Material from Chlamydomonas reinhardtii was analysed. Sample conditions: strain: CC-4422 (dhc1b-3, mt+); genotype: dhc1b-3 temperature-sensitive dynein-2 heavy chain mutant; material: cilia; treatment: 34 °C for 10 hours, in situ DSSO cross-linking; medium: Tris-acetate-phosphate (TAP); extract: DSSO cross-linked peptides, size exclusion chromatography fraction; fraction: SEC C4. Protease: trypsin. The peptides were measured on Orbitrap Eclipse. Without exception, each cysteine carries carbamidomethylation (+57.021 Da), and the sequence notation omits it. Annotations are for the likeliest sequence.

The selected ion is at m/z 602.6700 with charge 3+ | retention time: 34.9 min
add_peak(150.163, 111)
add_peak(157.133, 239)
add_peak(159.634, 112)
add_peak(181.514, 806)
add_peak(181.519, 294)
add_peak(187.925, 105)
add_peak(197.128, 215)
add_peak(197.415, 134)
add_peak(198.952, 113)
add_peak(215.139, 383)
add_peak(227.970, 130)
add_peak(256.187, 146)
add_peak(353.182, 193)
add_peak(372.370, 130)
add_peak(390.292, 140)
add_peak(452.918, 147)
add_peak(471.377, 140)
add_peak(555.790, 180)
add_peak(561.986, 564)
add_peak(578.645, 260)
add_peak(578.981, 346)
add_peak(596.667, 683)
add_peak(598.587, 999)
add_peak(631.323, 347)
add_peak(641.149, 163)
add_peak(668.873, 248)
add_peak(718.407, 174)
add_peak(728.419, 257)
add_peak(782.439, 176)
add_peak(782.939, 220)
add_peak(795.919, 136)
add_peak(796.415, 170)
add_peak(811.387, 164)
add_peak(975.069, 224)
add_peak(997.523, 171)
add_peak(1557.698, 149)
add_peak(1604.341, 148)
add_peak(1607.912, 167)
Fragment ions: p-H2O^3 at 596.67, a2 at 215.14, y5 at 631.32, y11^2 at 668.87, y13^2 iso1 at 782.94, b3-H2O at 353.18, y9^2 at 555.79, y13^2 at 782.44, y12^2 at 718.41
Candidates:
1) EIQVLLKVDHPNCIK (probable)
Calculated mass: 1804.9869 Da | Protein: Protein kinase domain-containing protein (CHLRE_10g457700v5, A0A2K3DBM5) | Position in protein: 74-88 | Species: Chlamydomonas reinhardtii | Neutral mass: 1804.988 Da